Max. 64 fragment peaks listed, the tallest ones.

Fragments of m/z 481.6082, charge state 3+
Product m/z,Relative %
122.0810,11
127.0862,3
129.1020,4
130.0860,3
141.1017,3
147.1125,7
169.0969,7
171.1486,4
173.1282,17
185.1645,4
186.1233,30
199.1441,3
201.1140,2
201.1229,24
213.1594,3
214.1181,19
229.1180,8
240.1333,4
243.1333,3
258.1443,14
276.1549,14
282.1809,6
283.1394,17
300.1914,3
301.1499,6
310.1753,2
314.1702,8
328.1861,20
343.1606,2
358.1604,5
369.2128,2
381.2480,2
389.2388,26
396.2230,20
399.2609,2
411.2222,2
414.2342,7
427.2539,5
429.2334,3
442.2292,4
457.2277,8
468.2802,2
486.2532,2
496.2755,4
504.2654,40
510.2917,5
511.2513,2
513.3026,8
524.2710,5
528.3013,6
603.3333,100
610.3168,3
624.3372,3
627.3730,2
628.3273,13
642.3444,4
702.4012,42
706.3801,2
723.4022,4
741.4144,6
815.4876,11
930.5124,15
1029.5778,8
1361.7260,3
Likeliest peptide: NVSLVDLVVDLEK, confident, 99%
Elemental formula: C64H111N15O22 | Error: -0.0 ppm | Share of listed intensity explained: 87% | Bond coverage: 11 of 12 | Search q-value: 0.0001 | Source protein: Glyceraldehyde-3-phosphate dehydrogenase 2 (gapA2, P64180) | Neutral mass: 1441.803 Da | Stretches of unproven order: N1-V2
Explained peaks: 147.1125 [y1+], 276.1549 [y2+], 389.2388 [y3+], 504.2654 [y4+], 603.3333 [y5+], 702.4012 [y6+], 815.4876 [y7+], 930.5124 [y8+], 1029.5778 [y9+], 214.1181 [b2+], 301.1499 [b3+], 414.2342 [b4+], 513.3026 [b5+], 628.3273 [b6+], 741.4144 [b7+], 129.1020 [y1-H2O+], 130.0860 [y1-NH3+], 258.1443 [y2-H2O+], 486.2532 [y4-H2O+], 283.1394 [b3-H2O+], 396.2230 [b4-H2O+], 496.2755 [b5-NH3+], 610.3168 [b6-H2O+], 723.4022 [b7-H2O+], 186.1233 [a2+], 171.1486 [internal VV-CO], 173.1282 [internal SL-CO], 185.1645 [internal LV-CO], 199.1441 [internal VV], 201.1229 [internal SL], 213.1594 [internal LV], 229.1180 [internal DL], 243.1333 [internal LE], 282.1809 [internal VSL-H2O], 300.1914 [internal VSL], 314.1702 [internal VVD], 328.1861 [internal LVD], 358.1604 [internal DLE], 399.2609 [internal VSLV], 427.2539 [internal VDLV], 457.2277 [internal VDLE]

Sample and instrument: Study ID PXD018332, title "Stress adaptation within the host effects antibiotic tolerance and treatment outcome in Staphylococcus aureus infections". Origin (species): Staphylococcus aureus. Experimental condition: extract: insoluble protein fraction, trypsin digest. The protease here was trypsin. MS used: Q Exactive.